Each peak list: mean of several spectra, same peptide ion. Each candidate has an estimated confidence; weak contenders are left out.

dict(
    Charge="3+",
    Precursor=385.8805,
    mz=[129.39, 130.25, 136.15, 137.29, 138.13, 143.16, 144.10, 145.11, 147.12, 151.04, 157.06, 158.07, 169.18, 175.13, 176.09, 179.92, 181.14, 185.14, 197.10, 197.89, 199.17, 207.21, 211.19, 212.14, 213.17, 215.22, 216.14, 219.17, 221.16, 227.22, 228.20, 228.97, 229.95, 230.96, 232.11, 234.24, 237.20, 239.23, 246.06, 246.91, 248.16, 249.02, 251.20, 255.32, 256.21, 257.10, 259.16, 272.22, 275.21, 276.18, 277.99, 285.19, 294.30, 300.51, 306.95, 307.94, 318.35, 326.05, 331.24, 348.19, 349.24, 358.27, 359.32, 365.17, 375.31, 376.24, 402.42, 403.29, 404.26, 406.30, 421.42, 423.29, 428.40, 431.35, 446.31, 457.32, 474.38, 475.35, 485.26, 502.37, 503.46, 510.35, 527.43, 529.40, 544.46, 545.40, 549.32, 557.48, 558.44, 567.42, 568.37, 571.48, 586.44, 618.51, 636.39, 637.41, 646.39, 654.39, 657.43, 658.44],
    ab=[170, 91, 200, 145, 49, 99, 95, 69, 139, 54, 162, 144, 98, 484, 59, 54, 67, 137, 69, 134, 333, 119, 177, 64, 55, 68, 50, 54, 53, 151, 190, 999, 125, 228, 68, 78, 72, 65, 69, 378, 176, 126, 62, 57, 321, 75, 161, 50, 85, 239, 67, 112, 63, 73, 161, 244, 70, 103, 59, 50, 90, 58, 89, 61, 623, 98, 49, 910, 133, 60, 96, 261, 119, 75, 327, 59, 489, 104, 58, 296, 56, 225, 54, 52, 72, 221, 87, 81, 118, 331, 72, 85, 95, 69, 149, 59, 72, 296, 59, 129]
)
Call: RVFVSGSFTR (confidence 0.99)
Calculated mass: 1154.6196 Da | Share of listed intensity explained: 36% | Cleavages seen: 8 of 9 | Residues the ladder does not order: R1-V2
Peak labels: y(1) 175.13, a(2) 228.20, b(2)-NH3 239.23, b(2) 256.21, y(2)-NH3 259.16, y(2) 276.18, a(3) 375.31, b(3) 403.29, b(3) isotope 404.26, y(3) 423.29, a(4) 474.38, b(4) 502.37, b(4) isotope 503.46, y(4) 510.35, y(5) 567.42, y(5) isotope 568.37, b(6) 646.39, y(6) 654.39

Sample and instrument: The sample was prepared from Zea mays. Fragmentation by HCD. MS2 resolution: low (0.5 m/z tolerance).